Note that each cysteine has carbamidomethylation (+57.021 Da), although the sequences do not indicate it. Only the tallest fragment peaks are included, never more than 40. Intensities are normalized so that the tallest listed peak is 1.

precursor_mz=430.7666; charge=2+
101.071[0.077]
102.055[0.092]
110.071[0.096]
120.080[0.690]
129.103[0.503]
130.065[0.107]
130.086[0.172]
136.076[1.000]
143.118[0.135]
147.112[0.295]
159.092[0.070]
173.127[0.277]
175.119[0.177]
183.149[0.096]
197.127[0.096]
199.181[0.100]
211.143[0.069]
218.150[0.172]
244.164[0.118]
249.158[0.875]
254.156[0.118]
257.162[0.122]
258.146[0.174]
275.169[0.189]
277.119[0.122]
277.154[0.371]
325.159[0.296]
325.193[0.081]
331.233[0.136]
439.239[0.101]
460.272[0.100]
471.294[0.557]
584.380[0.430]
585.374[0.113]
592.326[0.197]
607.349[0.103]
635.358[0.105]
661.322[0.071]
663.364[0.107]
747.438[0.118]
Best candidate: LYLPVQK (0.95)
Molecular formula: C42H69N9O10
Calculated mass: 859.5167 Da
Precursor error: +2.2 ppm
Measured neutral mass: 859.519 Da
Identified fragments:
147.112  y1
275.169  y2
471.294  y4
584.380  y5
747.438  y6
277.154  b2
129.103  y1-H2O
130.086  y1-NH3
257.162  y2-H2O
258.146  y2-NH3
249.158  a2
183.149  LP-CO internal
197.127  PV internal
211.143  LP internal
101.071  imm(Q)
136.076  imm(Y)

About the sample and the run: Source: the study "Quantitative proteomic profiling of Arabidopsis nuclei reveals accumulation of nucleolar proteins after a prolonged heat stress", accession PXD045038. Sampled organism(s): Arabidopsis thaliana. Conditions of this sample: strain: Col-0; material: seedling nuclei; time: 15-day-old seedlings; medium: MS medium with 1% sucrose; extract: nuclear protein extract. The proteins had been digested by trypsin. Mass spectrometer used: Q Exactive Plus.